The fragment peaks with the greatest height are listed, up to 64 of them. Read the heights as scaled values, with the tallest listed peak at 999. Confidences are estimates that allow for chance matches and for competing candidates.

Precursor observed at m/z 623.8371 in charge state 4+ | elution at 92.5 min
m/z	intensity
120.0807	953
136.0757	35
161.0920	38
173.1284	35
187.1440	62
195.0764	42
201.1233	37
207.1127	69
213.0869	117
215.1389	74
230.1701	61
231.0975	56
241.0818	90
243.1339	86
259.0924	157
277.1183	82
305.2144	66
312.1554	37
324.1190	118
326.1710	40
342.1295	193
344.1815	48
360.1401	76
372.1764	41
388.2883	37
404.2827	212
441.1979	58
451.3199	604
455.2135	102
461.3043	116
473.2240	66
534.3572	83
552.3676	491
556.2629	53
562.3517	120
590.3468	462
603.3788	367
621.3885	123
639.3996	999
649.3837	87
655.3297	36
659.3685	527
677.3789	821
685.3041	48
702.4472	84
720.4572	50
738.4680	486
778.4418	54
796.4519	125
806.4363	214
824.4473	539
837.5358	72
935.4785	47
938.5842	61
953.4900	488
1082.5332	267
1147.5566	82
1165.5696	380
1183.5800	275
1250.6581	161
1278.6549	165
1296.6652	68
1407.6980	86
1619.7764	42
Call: [+304.2071]-VGESFEETLEETVVSTK[+304.2071], 99%
PTMs: a TMTpro tag on the N-terminus and a TMTpro tag on K17 | Elemental formula: C97[13C]14H180N20[15N]4O39 | Precursor mass error: +0.1 ppm | Species: Rattus norvegicus | Neutral mass: 2491.319 Da
Matched peaks:
120.0807	953	Imm-F
136.0757	35	?
161.0920	38	?
173.1284	35	internal TV-CO
187.1440	62	internal TL-CO
195.0764	42	?
201.1233	37	internal TV
207.1127	69	?
213.0869	117	internal ET-H2O
215.1389	74	internal TL
230.1701	61	?
231.0975	56	internal ET
241.0818	90	internal EE-H2O
243.1339	86	internal LE
259.0924	157	internal EE
277.1183	82	internal FE
305.2144	66	intact tag
312.1554	37	?
324.1190	118	?
326.1710	40	internal ETL-H2O
342.1295	193	internal EET-H2O
344.1815	48	internal ETL
360.1401	76	internal EET
372.1764	41	internal LEE
388.2883	37	?
404.2827	212	b1+
441.1979	58	?
451.3199	604	y1+
455.2135	102	?
461.3043	116	b2+
473.2240	66	internal EETL
534.3572	83	y2-H2O+
552.3676	491	y2+
556.2629	53	?
562.3517	120	a3+
590.3468	462	b3+
603.3788	367	?
621.3885	123	y3-H2O+
639.3996	999	y3+
649.3837	87	a4+
655.3297	36	?
659.3685	527	b4-H2O+
677.3789	821	b4+
685.3041	48	?
702.4472	84	?
720.4572	50	y4-H2O+
738.4680	486	y4+
778.4418	54	?
796.4519	125	a5+
806.4363	214	b5-H2O+
824.4473	539	b5+
837.5358	72	y5+
935.4785	47	b6-H2O+
938.5842	61	y6+
953.4900	488	b6+
1082.5332	267	b7+
1147.5566	82	?
1165.5696	380	b8-H2O+
1183.5800	275	b8+
1250.6581	161	?
1278.6549	165	b9-H2O+
1296.6652	68	b9+
1407.6980	86	b10-H2O+
1619.7764	42	?

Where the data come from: Sample: Rattus norvegicus. Conditions of this sample: material: hippocampus; time: young adult (8 weeks old at start); tmt mix: ethanol gavage and water gavage rats; fraction: 16. The enzyme used for digestion was trypsin. Instrument for these spectra: Q Exactive HF.